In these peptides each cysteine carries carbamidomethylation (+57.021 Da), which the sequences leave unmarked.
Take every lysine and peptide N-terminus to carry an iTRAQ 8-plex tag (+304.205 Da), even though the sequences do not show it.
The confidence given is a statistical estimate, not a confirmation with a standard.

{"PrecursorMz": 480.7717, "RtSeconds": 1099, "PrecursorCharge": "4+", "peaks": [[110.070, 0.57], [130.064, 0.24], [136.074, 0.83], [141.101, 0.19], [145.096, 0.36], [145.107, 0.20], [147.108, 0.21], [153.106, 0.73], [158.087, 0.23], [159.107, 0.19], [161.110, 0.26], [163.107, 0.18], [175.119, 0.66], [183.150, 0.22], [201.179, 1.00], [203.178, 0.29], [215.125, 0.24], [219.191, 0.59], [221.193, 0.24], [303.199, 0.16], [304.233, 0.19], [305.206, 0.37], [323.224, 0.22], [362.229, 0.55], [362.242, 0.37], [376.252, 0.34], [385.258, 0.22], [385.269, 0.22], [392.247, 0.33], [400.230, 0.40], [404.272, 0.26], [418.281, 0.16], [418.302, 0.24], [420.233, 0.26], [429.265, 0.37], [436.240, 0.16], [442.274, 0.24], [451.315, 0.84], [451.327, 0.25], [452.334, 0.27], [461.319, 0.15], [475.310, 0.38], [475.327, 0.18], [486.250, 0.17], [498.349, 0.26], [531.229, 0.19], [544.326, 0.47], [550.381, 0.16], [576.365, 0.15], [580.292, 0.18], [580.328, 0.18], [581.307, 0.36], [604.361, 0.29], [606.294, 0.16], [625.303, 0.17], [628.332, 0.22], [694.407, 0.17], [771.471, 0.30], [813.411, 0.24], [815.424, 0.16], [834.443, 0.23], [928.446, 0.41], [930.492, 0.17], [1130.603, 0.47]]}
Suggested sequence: REPAVASDYELPLR [fairly confident]
PTMs: only the fixed ones | Intensity explained: 15% | Cleavages seen: 6 of 13 | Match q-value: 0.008 | Source protein: Nucleobase-ascorbate transporter (Ahy_B03g068623, A0A445AAF0) | Protein positions: 672-685 | Species: Arachis hypogaea | Observed mass: 1919.058 Da | Residues whose order the peaks leave open: E2-V5, A6-D8, Y9-E10, P12-L13
Matched peaks: {"imm. Y": 136.074, "y1": 175.119, "y3": 385.258, "b5(2+)": 429.265, "b1": 461.319, "y4": 498.349, "b8": 1130.603}

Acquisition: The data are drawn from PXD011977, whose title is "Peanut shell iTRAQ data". Species of origin: Arachis hypogaea. Recorded for this sample: run type: fraction series; material: shell; extract: high-pH reversed-phase peptide fraction; itraq channels: mixed treatment conditions. The peptides result from digestion with trypsin. The spectra were recorded on TripleTOF 5600.